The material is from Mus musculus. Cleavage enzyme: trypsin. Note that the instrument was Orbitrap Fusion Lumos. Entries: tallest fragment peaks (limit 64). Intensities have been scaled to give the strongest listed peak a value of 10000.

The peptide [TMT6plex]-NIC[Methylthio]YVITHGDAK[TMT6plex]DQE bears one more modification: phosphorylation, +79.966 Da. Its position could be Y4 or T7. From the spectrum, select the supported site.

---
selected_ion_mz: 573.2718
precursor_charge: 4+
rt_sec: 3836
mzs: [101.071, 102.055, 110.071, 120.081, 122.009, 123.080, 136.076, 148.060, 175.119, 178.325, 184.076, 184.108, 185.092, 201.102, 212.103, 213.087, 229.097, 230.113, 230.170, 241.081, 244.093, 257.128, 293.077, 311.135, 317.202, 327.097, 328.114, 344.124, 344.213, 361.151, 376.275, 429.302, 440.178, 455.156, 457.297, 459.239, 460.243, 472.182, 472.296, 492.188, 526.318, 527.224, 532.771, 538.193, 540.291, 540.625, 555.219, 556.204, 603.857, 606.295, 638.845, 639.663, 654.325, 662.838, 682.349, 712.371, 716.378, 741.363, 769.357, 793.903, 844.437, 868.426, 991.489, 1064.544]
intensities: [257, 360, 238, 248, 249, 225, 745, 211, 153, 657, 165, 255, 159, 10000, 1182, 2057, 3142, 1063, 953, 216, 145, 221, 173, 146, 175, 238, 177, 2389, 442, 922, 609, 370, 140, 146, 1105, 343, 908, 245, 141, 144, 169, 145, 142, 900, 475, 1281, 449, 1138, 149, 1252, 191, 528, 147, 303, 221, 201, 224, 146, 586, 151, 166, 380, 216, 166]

It is on T7, making the peptide [TMT6plex]-NIC[Methylthio]YVIT[Phospho]HGDAK[TMT6plex]DQE. T7 accounts for b4 at 769.357 and b5 at 868.426, which Y4 cannot do.

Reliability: confident
Identified fragments: Imm-Q = 101.071; Imm-E = 102.055; Imm-H = 110.071; Imm-Y = 136.076; y1 = 148.060; tag ion = 230.170; b1 = 344.213; a2 = 429.302; b2 = 457.297; b3 = 606.295; y10-H3PO4 2+ = 662.838; y11-H3PO4 2+ = 712.371; a4 = 741.363; b4 = 769.357; y12-H3PO4 2+ = 793.903; b5 = 868.426; y7 = 991.489; b7-H3PO4 = 1064.544